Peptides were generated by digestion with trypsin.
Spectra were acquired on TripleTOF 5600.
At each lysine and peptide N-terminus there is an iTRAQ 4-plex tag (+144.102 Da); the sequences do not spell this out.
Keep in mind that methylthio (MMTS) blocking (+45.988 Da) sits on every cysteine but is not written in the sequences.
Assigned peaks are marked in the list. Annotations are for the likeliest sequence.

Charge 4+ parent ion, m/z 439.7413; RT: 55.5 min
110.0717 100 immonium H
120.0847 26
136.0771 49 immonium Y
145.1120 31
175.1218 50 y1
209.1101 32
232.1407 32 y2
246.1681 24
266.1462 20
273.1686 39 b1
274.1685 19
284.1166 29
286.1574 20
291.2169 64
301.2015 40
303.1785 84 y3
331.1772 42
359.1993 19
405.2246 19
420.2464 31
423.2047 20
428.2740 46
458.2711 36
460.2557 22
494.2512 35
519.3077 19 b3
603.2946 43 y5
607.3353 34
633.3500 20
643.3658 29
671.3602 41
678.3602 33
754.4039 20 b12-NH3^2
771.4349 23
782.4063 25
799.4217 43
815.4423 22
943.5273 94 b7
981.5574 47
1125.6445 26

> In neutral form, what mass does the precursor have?
First m/z − 1.00728, then × 4: 1754.936 Da.

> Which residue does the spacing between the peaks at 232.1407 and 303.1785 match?
The distance between the peaks is 71.0378, which fits the residue mass of alanine (A), 71.0371.

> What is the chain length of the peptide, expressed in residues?
Length: 14 residues.

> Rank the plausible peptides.
QFVGRPNPLYHAGR (confidence 0.99)

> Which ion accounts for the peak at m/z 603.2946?
That peak, m/z 603.2946, is y5: the last 5 residues (YHAGR), charge 1+.

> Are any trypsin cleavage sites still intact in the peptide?
No site was missed.

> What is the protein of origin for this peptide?
Tryptophan synthase beta chain (trpB, B5EK18), residues 55 to 68.

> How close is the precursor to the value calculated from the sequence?
m/z (calc) = 439.7435; error = -5.1 ppm.